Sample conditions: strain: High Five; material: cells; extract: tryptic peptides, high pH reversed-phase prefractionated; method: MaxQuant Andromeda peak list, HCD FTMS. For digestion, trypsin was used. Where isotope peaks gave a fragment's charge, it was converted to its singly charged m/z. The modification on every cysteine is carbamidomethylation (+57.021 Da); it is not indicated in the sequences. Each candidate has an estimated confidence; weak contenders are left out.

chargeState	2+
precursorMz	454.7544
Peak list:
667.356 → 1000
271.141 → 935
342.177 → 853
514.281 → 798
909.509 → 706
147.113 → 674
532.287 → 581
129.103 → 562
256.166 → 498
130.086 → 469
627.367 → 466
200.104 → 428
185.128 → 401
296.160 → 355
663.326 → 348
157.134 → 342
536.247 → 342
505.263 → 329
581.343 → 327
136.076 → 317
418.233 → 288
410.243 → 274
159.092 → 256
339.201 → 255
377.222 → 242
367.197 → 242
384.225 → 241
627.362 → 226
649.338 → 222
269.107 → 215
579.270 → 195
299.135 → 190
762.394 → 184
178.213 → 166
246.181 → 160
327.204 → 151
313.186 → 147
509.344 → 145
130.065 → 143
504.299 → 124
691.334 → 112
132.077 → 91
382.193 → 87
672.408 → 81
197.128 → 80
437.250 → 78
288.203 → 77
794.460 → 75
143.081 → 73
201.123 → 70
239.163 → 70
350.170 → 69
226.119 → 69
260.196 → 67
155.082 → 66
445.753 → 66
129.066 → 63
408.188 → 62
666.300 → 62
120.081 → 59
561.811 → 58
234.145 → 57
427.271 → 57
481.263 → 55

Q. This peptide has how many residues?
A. Residues: 8.

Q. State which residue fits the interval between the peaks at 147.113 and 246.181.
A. The observed gap, 99.068, agrees with the residue mass of valine (V), 99.068.

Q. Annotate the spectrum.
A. y1 +K 147.113; y2 +V 246.181; y3 +M 377.222; y4 +H 514.281; y5 +I 627.367; b5 532.287; b6 +M 663.326; b7 +V 762.394; y1-H2O 129.103; y1-NH3 130.086; a2 155.082; p-H2O++ 445.753; internal-IHM 382.193

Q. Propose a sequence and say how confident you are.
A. (pyro)-QAVIHMVK, probability 98%

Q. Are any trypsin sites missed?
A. There are none.